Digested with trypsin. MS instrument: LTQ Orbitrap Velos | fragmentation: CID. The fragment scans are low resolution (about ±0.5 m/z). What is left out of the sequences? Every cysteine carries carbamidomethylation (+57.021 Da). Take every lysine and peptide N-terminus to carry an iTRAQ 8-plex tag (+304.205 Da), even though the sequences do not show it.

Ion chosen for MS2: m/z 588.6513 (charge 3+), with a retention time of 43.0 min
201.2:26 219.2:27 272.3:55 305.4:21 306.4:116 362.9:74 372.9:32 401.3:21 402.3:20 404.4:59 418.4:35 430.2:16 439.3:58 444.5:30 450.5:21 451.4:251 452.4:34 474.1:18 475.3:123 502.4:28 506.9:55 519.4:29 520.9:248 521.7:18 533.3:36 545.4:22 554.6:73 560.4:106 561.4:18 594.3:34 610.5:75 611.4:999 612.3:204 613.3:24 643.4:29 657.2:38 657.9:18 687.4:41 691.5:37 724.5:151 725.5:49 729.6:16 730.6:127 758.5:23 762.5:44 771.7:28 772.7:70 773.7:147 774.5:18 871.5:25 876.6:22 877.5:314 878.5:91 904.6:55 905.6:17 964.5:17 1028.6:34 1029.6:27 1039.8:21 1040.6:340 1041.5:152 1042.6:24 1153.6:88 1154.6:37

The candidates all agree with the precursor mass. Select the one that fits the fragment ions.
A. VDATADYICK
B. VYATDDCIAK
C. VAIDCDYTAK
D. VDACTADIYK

Answer: A
b and y ions with a match: 13 for A, 2 for B, 3 for C and 3 for D.

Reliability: very strong
Annotated peaks: y2²⁺ 306.4, y3²⁺ 362.9, b5-H2O²⁺ 372.9, b1 404.4, b6²⁺ 439.3, y4²⁺ 444.5, y1 451.4, y1 13C 452.4, b2 519.4, b7²⁺ 520.9, y2-NH3 594.3, y2 611.4, y2 13C 612.3, b4 691.5, y3 724.5, y3 13C 725.5, b5 762.5, b6 877.5, b6 13C 878.5, b7 1040.6, b7 13C 1041.5, b8 1153.6, b8 13C 1154.6